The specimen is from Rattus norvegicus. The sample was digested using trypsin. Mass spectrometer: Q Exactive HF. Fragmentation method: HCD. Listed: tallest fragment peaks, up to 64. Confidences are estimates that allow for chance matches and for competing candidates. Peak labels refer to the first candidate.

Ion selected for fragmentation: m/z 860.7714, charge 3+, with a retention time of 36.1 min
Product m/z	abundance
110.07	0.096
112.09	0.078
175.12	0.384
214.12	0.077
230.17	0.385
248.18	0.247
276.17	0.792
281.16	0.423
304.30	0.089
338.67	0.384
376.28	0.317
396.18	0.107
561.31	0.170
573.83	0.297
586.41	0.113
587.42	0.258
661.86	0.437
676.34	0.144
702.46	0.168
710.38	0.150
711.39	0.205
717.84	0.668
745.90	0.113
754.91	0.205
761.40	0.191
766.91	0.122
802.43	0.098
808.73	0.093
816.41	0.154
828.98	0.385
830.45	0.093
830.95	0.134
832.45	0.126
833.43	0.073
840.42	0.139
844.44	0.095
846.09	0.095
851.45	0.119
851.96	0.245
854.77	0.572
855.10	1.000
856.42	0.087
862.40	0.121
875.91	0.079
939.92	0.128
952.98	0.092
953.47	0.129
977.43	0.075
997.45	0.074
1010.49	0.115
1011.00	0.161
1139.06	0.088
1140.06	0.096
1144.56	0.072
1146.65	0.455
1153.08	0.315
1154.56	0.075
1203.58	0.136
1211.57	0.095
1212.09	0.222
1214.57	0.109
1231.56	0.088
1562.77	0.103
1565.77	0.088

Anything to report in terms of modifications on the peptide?
Yes - a TMT 6/10/11-plex tag on the N-terminus and a TMT 6/10/11-plex tag on K1.

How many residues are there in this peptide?
Residue count: 18.

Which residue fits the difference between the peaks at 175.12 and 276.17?
Delta = 101.05; match: threonine (T) (residue mass 101.05).

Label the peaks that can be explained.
{"855.10": "p-NH3+++", "276.17": "y2+", "717.84": "y12++", "854.77": "p-H2O+++", "1146.65": "b6+", "281.16": "y4++", "230.17": "cleaved tag", "338.67": "y5++", "175.12": "y1+", "1153.08": "b16++", "573.83": "b6++", "587.42": "b1+", "561.31": "y4+", "702.46": "b2+", "1011.00": "b14++ isotope", "710.38": "b8++", "676.34": "y5+", "1203.58": "b17++", "830.95": "b11++", "939.92": "y16++", "766.91": "b9++", "1010.49": "b14++", "396.18": "y6++", "802.43": "b10++", "952.98": "b13++", "1231.56": "y11-NH3+", "112.09": "R-NH3 immonium", "977.43": "y8+", "997.45": "y17++", "1144.56": "b16-NH3++"}

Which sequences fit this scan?
(tmt)-K(tmt)DELSDWSLAGEDDRETR (prob. 99%)

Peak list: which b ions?
b1, b2, b6, b8, b9, b10, b11, b13, b14, b16 and b17.